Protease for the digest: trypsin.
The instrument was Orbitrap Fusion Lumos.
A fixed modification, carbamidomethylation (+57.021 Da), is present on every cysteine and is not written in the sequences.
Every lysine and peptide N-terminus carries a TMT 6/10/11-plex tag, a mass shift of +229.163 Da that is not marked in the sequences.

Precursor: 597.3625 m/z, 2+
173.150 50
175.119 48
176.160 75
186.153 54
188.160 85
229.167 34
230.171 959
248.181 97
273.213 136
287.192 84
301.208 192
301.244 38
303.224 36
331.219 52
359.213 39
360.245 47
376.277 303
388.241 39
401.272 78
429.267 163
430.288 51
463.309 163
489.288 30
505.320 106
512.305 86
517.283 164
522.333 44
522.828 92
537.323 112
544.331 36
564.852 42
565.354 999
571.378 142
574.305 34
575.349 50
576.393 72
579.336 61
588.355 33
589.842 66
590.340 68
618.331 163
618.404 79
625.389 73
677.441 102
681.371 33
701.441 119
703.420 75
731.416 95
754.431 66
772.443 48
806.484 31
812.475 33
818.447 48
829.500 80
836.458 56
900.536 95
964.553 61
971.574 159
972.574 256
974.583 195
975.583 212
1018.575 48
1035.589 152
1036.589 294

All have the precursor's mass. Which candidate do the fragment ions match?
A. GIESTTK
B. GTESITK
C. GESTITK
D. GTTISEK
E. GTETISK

Select E (GTETISK). Matched ions (b and y): 3 for A, 7 for B, 3 for C, 7 for D and 11 for E.

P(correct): 0.99
Annotated peaks:
376.28  y1
463.31  y2
576.39  y3
677.44  y4
806.48  y5
287.19  b1
388.24  b2
517.28  b3
618.33  b4
731.42  b5
818.45  b6
360.25  a2
489.29  a3
590.34  a4
703.42  a5
588.36  precursor-H2O^2
230.17  intact tag